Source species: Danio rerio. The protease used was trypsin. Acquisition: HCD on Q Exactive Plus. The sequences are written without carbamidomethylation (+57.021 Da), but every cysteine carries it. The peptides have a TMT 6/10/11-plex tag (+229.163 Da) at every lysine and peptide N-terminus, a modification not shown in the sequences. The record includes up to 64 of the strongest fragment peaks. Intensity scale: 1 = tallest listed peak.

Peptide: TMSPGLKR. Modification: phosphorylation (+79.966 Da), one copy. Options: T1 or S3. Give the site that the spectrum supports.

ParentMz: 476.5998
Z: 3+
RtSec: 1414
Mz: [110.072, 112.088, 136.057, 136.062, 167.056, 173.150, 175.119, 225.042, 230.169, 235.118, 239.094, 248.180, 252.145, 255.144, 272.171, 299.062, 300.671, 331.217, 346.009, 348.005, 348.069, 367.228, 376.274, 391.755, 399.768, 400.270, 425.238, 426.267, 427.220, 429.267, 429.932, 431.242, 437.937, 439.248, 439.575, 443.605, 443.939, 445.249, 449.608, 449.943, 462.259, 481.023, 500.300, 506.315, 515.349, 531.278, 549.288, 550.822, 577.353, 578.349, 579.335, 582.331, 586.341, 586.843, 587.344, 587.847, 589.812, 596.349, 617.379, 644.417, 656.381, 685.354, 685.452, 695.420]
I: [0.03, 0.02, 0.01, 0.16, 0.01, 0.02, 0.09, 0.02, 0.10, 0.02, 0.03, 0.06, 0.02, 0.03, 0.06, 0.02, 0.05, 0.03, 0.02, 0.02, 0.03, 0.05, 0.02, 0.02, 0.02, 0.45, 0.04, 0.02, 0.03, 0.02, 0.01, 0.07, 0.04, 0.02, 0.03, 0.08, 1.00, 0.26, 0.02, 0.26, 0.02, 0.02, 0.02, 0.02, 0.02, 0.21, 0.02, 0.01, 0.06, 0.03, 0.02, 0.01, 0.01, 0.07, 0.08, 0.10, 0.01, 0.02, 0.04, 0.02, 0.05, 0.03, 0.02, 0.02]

b1 at 331.217, b2 at 462.259 and y7^2 at 549.288 can be matched with the modification on S3, but not with it on T1. The modification is placed on S3, which gives TMS(ph)PGLKR.

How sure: 0.98
Peak identities:
443.939	p-H3PO4^3
400.270	y5^2
531.278	b3-H3PO4
230.169	cleaved tag
175.119	y1
685.354	b5-H3PO4
578.349	b7-H3PO4^2
331.217	b1
515.349	y2-NH3
112.088	immonium R-NH3
462.259	b2
685.452	y4-NH3
549.288	y7^2
500.300	y7-H3PO4^2
391.755	y5-NH3^2